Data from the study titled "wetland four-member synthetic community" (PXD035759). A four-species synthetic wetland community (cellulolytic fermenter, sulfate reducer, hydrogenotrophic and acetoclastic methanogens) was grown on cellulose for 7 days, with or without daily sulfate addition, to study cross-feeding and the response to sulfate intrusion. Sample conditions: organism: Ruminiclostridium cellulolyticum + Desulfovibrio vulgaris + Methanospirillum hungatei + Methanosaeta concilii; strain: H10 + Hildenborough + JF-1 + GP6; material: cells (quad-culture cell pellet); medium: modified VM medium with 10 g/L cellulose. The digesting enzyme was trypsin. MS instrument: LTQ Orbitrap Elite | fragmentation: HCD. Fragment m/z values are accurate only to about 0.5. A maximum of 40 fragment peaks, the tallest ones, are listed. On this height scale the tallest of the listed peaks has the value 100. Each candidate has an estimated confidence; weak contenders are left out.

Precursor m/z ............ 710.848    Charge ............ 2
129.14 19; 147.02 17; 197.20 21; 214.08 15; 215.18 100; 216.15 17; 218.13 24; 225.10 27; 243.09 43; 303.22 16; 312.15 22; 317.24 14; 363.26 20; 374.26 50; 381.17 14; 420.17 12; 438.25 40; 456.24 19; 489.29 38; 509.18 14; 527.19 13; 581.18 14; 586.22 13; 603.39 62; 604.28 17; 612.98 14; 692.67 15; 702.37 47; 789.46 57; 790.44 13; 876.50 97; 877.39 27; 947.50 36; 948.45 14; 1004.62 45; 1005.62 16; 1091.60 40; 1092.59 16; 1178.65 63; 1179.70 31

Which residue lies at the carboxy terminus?
Lysine, written K.

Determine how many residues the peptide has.
Length: 15 residues.

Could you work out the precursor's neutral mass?
It is 1419.681 Da, since (m/z − 1.00728) × 2 gives that value.

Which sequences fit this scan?
ELSSGASSVNDGVAK (confidence 99%)

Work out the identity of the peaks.
147.02 = y1, 218.13 = y2, 317.24 = y3, 374.26 = y4, 489.29 = y5, 603.39 = y6, 702.37 = y7, 789.46 = y8, 876.50 = y9, 947.50 = y10, 1004.62 = y11, 1091.60 = y12, 1178.65 = y13, 243.09 = b2, 129.14 = y1-H2O, 586.22 = y6-NH3, 225.10 = b2-H2O, 312.15 = b3-H2O, 456.24 = b5-H2O, 527.19 = b6-H2O, 215.18 = a2, 604.28 = y6 iso1, 790.44 = y8 iso1, 877.39 = y9 iso1, 948.45 = y10 iso1, 1005.62 = y11 iso1, 1092.59 = y12 iso1, 1179.70 = y13 iso1

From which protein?
YhgE/Pip C-terminal domain protein (Ccel_1960, B8I3G5, Ruminiclostridium cellulolyticum), residues 434 to 448.

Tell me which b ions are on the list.
b2.